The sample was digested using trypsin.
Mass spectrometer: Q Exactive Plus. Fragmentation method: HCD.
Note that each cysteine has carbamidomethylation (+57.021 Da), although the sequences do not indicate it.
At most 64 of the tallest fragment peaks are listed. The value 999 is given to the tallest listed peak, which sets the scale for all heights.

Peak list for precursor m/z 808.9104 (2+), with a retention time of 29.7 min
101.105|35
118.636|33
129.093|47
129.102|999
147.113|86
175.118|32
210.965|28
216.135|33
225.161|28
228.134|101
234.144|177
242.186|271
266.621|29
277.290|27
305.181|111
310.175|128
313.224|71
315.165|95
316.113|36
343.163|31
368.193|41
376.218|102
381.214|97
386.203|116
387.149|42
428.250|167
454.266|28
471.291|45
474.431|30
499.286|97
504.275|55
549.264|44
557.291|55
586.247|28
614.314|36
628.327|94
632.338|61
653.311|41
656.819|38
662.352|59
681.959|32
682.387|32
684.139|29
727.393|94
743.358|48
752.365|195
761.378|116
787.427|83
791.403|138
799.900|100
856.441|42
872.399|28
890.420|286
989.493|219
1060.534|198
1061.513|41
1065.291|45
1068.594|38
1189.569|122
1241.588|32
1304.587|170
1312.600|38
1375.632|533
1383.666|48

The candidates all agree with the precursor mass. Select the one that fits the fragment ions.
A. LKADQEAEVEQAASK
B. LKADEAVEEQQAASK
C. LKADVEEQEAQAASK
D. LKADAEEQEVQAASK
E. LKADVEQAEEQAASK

B, i.e. LKADEAVEEQQAASK. b and y ions matched: 16 for A, 24 for B, 15 for C, 18 for D and 15 for E.

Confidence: high
Assignments: {"y1-H2O": 129.102, "y1": 147.113, "y2-H2O": 216.135, "b2-NH3": 225.161, "y2": 234.144, "b2": 242.186, "y3": 305.181, "b3": 313.224, "KAD internal": 315.165, "ADE internal": 316.113, "y4": 376.218, "EEQ internal": 387.149, "b4": 428.250, "y5": 504.275, "b5": 557.291, "b6": 628.327, "y6": 632.338, "b12++": 656.819, "b7": 727.393, "y7-H2O": 743.358, "y14++": 752.365, "y7": 761.378, "precursor-H2O++": 799.900, "b8": 856.441, "y8-H2O": 872.399, "y8": 890.420, "y9": 989.493, "y10": 1060.534, "y11": 1189.569, "b11": 1241.588, "y12": 1304.587, "y13": 1375.632, "b13": 1383.666}